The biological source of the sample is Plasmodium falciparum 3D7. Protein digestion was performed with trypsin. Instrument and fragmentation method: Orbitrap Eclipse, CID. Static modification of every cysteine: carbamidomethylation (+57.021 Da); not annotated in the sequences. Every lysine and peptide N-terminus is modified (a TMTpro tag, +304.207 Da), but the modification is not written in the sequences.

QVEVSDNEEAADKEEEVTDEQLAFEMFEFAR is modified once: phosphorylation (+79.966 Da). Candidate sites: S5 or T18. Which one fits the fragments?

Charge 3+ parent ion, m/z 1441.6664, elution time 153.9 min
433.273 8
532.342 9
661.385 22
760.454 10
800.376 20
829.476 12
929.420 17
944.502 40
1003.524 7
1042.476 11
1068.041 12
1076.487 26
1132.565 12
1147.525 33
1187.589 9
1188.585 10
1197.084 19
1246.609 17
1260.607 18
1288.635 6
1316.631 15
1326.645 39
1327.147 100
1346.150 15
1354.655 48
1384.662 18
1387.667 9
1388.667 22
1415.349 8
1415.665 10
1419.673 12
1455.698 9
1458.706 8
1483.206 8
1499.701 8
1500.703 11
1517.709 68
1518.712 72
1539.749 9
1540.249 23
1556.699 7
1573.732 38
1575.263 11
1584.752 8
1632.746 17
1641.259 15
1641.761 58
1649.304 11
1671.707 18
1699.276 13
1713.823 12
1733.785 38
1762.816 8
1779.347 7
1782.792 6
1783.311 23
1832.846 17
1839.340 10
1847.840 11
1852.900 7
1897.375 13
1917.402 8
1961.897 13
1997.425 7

The site turns out to be S5: QVEVS[+79.9663]DNEEAADKEEEVTDEQLAFEMFEFAR. Looking at y19^2 at 1326.645, b12 at 1671.707 and y14 at 1733.785, the match is with S5, not with T18.

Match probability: 0.99
Assigned peaks: y6 at 800.376 | y7 at 929.420 | y8 at 1076.487 | y9 at 1147.525 | y10 at 1260.607 | y11 at 1388.667 | y12 at 1517.709 | y13 at 1632.746 | y14 at 1733.785 | y15 at 1832.846 | y16 at 1961.897 | y19^2 at 1326.645 | y21^2 at 1419.673 | y25^2 at 1641.259 | b1 at 433.273 | b2 at 532.342 | b3 at 661.385 | b4 at 760.454 | b6 at 1042.476 | b12 at 1671.707 | y12-H2O at 1499.701 | b5-H3PO4 at 829.476 | b6-H3PO4 at 944.502 | b8-H3PO4 at 1187.589 | b9-H3PO4 at 1316.631 | b10-H3PO4 at 1387.667 | b11-H3PO4 at 1458.706 | b12-H3PO4 at 1573.732 | b13-H3PO4^2 at 1003.524 | b14-H3PO4^2 at 1068.041 | b15-H3PO4^2 at 1132.565 | b16-H3PO4^2 at 1197.084 | b17-H3PO4^2 at 1246.609 | b19-H3PO4^2 at 1354.655 | b21-H3PO4^2 at 1483.206 | b22-H3PO4^2 at 1539.749 | b23-H3PO4^2 at 1575.263 | b8-H3PO4 iso1 at 1188.585 | y19^2 iso1 at 1327.147 | y12-H2O iso1 at 1500.703 | y12 iso1 at 1518.712 | b22-H3PO4^2 iso1 at 1540.249 | y25^2 iso1 at 1641.761